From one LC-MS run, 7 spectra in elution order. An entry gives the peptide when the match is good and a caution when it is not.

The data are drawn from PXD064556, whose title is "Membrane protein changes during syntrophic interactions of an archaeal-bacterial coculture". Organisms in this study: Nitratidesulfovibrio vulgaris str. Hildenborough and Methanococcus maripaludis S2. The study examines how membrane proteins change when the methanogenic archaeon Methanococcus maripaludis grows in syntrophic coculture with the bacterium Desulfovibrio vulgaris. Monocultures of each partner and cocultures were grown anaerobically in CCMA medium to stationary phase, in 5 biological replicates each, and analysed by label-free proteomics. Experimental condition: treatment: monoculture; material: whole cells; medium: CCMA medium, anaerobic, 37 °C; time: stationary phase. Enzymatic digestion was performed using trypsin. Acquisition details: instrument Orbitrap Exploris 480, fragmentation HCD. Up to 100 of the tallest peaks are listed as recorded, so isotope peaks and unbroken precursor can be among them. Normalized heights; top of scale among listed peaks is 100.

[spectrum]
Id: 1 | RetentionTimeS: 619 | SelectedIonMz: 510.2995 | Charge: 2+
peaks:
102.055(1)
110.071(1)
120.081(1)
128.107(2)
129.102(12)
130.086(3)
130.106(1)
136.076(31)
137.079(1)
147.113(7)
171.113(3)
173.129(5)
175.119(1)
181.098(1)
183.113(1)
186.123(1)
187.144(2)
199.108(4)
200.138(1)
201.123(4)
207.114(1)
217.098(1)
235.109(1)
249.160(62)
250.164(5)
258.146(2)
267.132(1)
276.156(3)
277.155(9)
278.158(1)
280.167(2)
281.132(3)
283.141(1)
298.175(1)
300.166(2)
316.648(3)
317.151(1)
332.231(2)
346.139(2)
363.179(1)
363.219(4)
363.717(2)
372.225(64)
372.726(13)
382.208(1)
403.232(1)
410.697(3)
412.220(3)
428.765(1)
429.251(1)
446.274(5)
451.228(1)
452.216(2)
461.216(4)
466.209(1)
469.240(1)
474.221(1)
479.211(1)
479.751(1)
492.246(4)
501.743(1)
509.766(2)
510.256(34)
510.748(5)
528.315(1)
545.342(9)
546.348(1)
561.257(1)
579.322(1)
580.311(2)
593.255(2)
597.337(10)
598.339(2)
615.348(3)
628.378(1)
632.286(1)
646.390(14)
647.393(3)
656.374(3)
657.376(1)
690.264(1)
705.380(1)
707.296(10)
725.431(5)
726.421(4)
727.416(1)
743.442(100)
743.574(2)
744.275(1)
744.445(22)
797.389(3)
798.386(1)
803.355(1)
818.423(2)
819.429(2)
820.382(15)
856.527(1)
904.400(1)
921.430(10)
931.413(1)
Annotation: 129.102 y1-H2O | 130.086 y1-NH3 | 130.106 y1-H2O isotope | 136.076 imm. Y | 137.079 imm. Y isotope | 147.113 y1 | 171.113 internal PT-CO | 173.129 internal TV-CO | 181.098 internal PT-H2O | 183.113 internal TV-H2O | 186.123 internal GK | 199.108 internal PT | 201.123 internal TV | 249.160 a2 | 250.164 a2 isotope | 277.155 b2 | 278.158 b2 isotope | 280.167 internal PTV-H2O | 298.175 internal PTV | 300.166 internal NGK | 332.231 y3 | 363.219 y7-H2O++ | 372.225 y7++ | 372.726 y7++ isotope | 412.220 internal PTVN | 428.765 y8++ | 429.251 y4-NH3 | 446.274 y4 | 469.240 internal PTVNG | 528.315 y5-NH3 | 545.342 y5 | 546.348 y5 isotope | 597.337 internal PTVNGK | 598.339 internal PTVNGK isotope | 628.378 y6-H2O | 646.390 y6 | 647.393 y6 isotope | 725.431 y7-H2O | 726.421 y7-NH3 | 743.442 y7 | 744.445 y7 isotope | 856.527 y8
Candidates: {"YIPTVNGKK": "very high, 99%"}
Backbone bonds with an ion: 7 of 8

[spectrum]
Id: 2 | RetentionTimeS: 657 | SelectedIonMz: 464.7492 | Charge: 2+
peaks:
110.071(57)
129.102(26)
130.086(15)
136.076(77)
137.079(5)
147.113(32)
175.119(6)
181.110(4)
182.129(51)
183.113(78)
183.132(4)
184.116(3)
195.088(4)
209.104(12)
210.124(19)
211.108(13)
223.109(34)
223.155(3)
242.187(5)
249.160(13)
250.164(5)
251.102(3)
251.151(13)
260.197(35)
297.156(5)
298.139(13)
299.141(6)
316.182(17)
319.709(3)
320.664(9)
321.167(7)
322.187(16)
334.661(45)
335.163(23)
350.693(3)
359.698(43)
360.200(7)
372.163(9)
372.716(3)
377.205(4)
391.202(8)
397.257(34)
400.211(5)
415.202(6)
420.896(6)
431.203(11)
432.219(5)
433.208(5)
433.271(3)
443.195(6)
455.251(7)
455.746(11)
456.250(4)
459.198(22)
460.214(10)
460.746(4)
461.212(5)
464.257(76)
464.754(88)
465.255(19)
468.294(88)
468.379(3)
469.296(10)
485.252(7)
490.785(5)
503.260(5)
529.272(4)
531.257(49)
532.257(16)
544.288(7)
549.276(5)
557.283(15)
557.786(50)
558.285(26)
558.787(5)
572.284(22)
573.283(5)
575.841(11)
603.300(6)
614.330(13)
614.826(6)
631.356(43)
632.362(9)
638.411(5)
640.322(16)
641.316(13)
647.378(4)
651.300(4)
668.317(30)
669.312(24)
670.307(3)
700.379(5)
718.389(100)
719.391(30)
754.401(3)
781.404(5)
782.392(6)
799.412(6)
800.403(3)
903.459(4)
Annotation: 110.071 imm. H | 129.102 y1-H2O | 130.086 y1-NH3 | 136.076 imm. Y | 137.079 imm. Y isotope | 147.113 y1 | 181.110 internal AH-CO | 183.113 a2 | 184.116 a2 isotope | 209.104 internal AH | 211.108 b2 | 223.109 internal SY-CO | 223.155 internal HL-CO | 242.187 y2-H2O | 251.102 internal SY | 251.151 internal HL | 260.197 y2 | 298.139 b3 | 299.141 b3 isotope | 316.182 y5++ | 322.187 internal AHL | 350.693 y6-H2O++ | 359.698 y6++ | 360.200 y6++ isotope | 397.257 y3 | 443.195 b4-H2O | 455.746 precursor-H2O++ | 456.250 precursor-H2O++ isotope | 459.198 internal SYAH | 468.294 y4 | 469.296 y4 isotope | 485.252 internal YAHL | 614.330 y5-NH3 | 631.356 y5 | 632.362 y5 isotope | 700.379 y6-H2O | 718.389 y6 | 719.391 y6 isotope
Candidates: {"(pyro)-QVSYAHLK": "very high, 99%"}
Backbone bonds with an ion: 6 of 7

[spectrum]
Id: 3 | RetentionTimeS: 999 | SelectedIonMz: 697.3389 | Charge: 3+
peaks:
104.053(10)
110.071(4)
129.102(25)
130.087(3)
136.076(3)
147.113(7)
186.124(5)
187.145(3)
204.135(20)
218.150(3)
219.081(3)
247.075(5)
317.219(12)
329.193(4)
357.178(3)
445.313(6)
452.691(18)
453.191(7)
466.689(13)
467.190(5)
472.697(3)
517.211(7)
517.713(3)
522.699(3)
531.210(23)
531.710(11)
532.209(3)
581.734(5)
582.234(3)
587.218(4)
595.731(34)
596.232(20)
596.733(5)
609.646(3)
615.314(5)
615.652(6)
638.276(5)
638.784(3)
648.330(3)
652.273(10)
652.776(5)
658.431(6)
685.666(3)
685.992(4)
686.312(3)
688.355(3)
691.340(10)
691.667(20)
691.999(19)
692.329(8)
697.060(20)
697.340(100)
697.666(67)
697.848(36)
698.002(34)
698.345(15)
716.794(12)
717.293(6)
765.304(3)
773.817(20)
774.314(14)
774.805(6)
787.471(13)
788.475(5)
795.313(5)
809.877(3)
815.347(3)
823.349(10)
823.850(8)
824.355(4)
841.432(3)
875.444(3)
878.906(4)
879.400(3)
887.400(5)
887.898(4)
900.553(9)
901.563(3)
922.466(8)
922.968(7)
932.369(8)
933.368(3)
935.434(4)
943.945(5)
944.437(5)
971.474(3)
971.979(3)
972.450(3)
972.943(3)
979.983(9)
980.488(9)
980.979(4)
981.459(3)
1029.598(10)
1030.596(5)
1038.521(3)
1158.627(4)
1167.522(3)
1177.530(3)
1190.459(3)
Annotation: 104.053 imm. M | 110.071 imm. H | 129.102 y1-H2O | 130.087 y1-NH3 | 136.076 imm. Y | 147.113 y1 | 186.124 y2-H2O | 204.135 y2 | 219.081 a2 | 247.075 b2 | 317.219 y3 | 357.178 internal IEN | 445.313 y4 | 466.689 b7++ | 467.190 b7++ isotope | 522.699 b8-NH3++ | 531.210 b8++ | 531.710 b8++ isotope | 532.209 b8++ 2nd isotope | 587.218 b9-NH3++ | 595.731 b9++ | 596.232 b9++ isotope | 596.733 b9++ 2nd isotope | 615.314 y15+++ | 615.652 y15+++ isotope | 652.273 b10++ | 652.776 b10++ isotope | 658.431 y6 | 691.340 precursor-H2O+++ | 691.667 precursor-NH3+++ | 691.999 precursor-NH3+++ isotope | 692.329 precursor-NH3+++ 2nd isotope | 697.340 precursor+++ | 716.794 b11++ | 717.293 b11++ isotope | 765.304 b12-NH3++ | 773.817 b12++ | 774.314 b12++ isotope | 787.471 y7 | 788.475 y7 isotope | 795.313 b6 | 823.349 b13++ | 823.850 b13++ isotope | 824.355 b13++ 2nd isotope | 887.400 b14++ | 887.898 b14++ isotope | 900.553 y8 | 901.563 y8 isotope | 922.466 y15++ | 922.968 y15++ isotope | 932.369 b7 | 933.368 b7 isotope | 935.434 b15-NH3++ | 943.945 b15++ | 971.474 y16-NH3++ | 971.979 y16-NH3++ isotope | 972.450 b16++ | 972.943 b16++ isotope | 979.983 y16++ | 980.488 y16++ isotope | 1029.598 y9 | 1030.596 y9 isotope | 1158.627 y10 | 1190.459 b9
Candidates: {"MDYDRNHEEIENVKIGK": "very high, 99%"}
Backbone bonds with an ion: 13 of 16

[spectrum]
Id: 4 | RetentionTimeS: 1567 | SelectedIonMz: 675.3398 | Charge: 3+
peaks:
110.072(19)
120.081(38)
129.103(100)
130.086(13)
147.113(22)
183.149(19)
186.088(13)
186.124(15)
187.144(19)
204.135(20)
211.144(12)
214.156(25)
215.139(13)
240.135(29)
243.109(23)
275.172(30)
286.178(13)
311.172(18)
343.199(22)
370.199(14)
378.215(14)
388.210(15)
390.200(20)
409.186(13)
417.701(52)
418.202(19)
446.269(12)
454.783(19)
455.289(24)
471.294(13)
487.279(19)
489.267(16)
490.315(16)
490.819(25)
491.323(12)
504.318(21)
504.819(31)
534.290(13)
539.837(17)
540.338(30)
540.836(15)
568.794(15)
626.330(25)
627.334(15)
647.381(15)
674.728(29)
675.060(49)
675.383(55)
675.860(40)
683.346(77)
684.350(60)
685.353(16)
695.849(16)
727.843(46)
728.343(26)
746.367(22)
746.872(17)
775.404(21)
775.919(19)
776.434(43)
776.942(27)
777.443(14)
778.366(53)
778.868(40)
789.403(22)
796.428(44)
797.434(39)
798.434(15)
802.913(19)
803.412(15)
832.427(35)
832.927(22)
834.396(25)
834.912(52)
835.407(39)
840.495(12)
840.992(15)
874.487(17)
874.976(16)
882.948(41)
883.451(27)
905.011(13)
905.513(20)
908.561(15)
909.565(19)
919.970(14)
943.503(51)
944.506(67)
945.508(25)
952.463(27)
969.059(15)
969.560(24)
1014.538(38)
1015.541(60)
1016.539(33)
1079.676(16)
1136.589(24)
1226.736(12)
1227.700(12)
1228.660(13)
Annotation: 120.081 imm. F | 129.103 y1-H2O | 130.086 y1-NH3 | 147.113 y1 | 186.088 b2 | 186.124 y2-H2O | 204.135 y2 | 243.109 b3 | 695.849 y13-CH4SO++ | 727.843 y13++ | 728.343 y13++ isotope | 746.367 y14-CH4SO++ | 746.872 y14-CH4SO++ isotope | 778.366 y14++ | 778.868 y14++ isotope | 802.913 y15-CH4SO++ | 803.412 y15-CH4SO++ isotope | 834.912 y15++ | 835.407 y15++ isotope | 882.948 y16-NH3++ | 883.451 y16-NH3++ isotope | 919.970 y17++
Candidates: {"ANGLITPFRPMSM(ox)EATSGK": "moderate, 65%", "ANGLITPFRPM(ox)SMEATSGK": "very low, 25%"}

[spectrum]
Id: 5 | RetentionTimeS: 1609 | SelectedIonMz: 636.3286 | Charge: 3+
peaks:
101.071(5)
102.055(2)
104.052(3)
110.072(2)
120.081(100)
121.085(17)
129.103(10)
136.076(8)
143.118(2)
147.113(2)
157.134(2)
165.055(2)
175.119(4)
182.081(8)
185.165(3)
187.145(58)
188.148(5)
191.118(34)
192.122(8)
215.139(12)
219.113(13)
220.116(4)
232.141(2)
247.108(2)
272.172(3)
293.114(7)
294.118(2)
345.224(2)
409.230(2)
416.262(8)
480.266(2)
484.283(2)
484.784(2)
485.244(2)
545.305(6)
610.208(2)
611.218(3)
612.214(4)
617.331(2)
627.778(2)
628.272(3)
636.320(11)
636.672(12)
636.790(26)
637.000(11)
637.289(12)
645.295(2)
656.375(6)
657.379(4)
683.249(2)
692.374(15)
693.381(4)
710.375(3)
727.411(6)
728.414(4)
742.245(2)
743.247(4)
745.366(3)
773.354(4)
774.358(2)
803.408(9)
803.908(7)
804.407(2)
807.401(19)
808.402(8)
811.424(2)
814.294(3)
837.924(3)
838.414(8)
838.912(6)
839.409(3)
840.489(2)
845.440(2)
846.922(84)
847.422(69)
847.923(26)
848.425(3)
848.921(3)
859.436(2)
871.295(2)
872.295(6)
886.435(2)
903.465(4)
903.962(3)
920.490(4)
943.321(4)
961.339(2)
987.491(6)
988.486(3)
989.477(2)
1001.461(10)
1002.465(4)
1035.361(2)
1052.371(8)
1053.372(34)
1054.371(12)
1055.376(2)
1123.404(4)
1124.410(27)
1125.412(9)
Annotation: 101.071 imm. Q | 102.055 imm. E | 120.081 imm. F | 121.085 imm. F isotope | 175.119 y1 | 187.145 a2 | 188.148 a2 isotope | 215.139 b2 | 232.141 y2 | 345.224 y3 | 416.262 y4 | 485.244 b9-H2O++ | 545.305 y5 | 692.374 y6 | 693.381 y6 isotope | 710.375 y12++ | 773.354 b14-NH3++ | 803.408 y14++ | 803.908 y14++ isotope | 804.407 y14++ 2nd isotope | 807.401 y7 | 808.402 y7 isotope | 837.924 y15-H2O++ | 838.414 b15++ | 838.912 b15++ isotope | 839.409 b15++ 2nd isotope | 846.922 y15++ | 847.422 y15++ isotope | 847.923 y15++ 2nd isotope | 848.425 y15++ 3rd isotope | 859.436 b8 | 903.465 y16++ | 903.962 y16++ isotope | 920.490 y8 | 987.491 b9 | 988.486 b9 isotope
Candidates: {"TLSGERTNQIDFEALGR": "very high, 99%"}
Backbone bonds with an ion: 13 of 16

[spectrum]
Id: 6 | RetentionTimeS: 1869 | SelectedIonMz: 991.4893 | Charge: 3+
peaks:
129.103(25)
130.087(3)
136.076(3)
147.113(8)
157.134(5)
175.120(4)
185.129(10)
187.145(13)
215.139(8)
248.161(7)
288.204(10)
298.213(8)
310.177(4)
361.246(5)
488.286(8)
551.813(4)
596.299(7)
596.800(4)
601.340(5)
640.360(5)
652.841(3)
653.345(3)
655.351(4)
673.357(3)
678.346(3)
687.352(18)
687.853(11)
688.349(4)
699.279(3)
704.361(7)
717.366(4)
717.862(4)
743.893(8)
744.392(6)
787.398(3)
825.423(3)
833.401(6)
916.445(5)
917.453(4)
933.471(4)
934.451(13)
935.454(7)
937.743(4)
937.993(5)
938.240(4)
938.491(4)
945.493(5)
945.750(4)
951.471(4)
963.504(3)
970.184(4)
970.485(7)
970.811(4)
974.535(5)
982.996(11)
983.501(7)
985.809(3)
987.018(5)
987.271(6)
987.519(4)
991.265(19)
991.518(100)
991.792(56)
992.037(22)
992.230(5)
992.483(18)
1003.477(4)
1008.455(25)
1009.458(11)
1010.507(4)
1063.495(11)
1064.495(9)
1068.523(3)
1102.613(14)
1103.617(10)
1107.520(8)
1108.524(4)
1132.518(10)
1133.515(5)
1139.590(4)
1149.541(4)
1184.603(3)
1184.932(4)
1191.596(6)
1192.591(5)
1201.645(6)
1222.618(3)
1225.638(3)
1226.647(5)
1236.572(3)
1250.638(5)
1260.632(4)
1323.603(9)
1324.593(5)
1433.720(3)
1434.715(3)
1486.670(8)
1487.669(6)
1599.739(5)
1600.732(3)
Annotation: 129.103 y1-H2O | 130.087 y1-NH3 | 136.076 imm. Y | 147.113 y1 | 310.177 y2 | 640.360 b6 | 678.346 b12-H2O++ | 687.352 b12++ | 687.853 b12++ isotope | 688.349 b12++ 2nd isotope | 743.893 b13++ | 744.392 b13++ isotope | 787.398 b7 | 825.423 b14++ | 916.445 b8 | 917.453 b8 isotope | 933.471 b16++ | 982.996 b17++ | 983.501 b17++ isotope | 985.809 precursor-NH3+++ | 1003.477 b9 | 1008.455 y8 | 1009.458 y8 isotope | 1068.523 b10-CH4SO | 1107.520 y9 | 1108.524 y9 isotope | 1132.518 b10 | 1133.515 b10 isotope | 1236.572 y10 | 1260.632 b11 | 1323.603 y11 | 1486.670 y12 | 1487.669 y12 isotope | 1599.739 y13 | 1600.732 y13 isotope
Candidates: {"RAPMAIM(ox)ESEKIIYSEVPEDEEVYK": "very high, 98%"}
Backbone bonds with an ion: 14 of 24

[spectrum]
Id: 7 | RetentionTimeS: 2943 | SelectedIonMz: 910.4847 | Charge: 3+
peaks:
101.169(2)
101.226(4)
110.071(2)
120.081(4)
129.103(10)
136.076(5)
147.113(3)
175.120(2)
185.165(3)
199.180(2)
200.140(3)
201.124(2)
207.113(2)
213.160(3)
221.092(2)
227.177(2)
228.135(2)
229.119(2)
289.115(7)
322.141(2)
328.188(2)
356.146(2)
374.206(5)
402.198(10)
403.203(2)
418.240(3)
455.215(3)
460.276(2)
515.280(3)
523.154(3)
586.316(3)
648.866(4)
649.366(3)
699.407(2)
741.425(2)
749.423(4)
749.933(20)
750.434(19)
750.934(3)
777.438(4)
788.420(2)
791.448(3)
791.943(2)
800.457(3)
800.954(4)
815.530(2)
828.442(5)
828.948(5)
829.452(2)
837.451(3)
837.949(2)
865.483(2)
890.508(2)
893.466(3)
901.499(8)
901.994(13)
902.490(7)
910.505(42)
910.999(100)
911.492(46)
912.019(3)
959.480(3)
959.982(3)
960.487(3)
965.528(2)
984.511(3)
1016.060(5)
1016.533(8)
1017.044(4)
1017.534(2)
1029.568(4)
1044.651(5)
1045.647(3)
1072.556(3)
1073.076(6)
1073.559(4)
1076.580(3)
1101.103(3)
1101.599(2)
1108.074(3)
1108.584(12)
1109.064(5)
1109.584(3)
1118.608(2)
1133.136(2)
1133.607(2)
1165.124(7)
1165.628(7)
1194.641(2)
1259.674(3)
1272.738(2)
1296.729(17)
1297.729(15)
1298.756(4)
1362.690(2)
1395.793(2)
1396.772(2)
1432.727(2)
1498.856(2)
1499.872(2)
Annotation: 129.103 y1-H2O | 147.113 y1 | 289.115 b3 | 374.206 a4 | 402.198 b4 | 403.203 b4 isotope | 418.240 y3 | 515.280 b5 | 523.154 internal DM(ox)ME | 586.316 b6 | 648.866 y11++ | 649.366 y11++ isotope | 699.407 b7 | 788.420 y6 | 828.442 y14++ | 828.948 y14++ isotope | 829.452 y14++ 2nd isotope | 901.499 y7 | 959.480 y16++ | 959.982 y16++ isotope | 960.487 y16++ 2nd isotope | 1029.568 y8 | 1072.556 y18++ | 1108.074 y19++ | 1296.729 y11 | 1297.729 y11 isotope | 1395.793 y12
Candidates: {"SSNIIALIDM(ox)MEVPAVQLQEIRDK": "high, 90%", "SSNIIALIDMM(ox)EVPAVQLQEIRDK": "very low, 5%"}
Backbone bonds with an ion: 14 of 23